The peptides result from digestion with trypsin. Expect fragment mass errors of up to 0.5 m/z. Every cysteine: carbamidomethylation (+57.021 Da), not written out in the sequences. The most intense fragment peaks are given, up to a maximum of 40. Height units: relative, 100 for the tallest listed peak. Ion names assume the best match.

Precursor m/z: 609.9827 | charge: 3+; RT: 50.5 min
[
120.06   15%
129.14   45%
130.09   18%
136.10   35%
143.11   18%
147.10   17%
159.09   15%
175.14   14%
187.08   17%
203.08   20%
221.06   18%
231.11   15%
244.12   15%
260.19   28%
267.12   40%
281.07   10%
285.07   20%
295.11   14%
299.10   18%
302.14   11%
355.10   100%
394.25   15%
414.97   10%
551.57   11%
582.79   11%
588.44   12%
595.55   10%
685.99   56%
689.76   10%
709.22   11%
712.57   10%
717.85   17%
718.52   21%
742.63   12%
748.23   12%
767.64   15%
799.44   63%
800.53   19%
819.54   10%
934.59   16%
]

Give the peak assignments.
- 129.14: y1-H2O
- 147.10: y1
- 159.09: immonium W
- 260.19: y2
- 267.12: a2
- 295.11: b2
- 394.25: b3
- 595.55: y10-H2O++
- 689.76: y12++
- 717.85: y13++
- 718.52: y6
- 767.64: y14++
- 819.54: y7
- 934.59: y8

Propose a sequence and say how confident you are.
M[Oxidation]FVGGLSWDTSKKDLK
Confidence in the match: confident, 99%

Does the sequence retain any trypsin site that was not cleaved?
The peptide has 2, after K12 and K13.

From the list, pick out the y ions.
y1, y2, y6, y7, y8, y12, y13 and y14.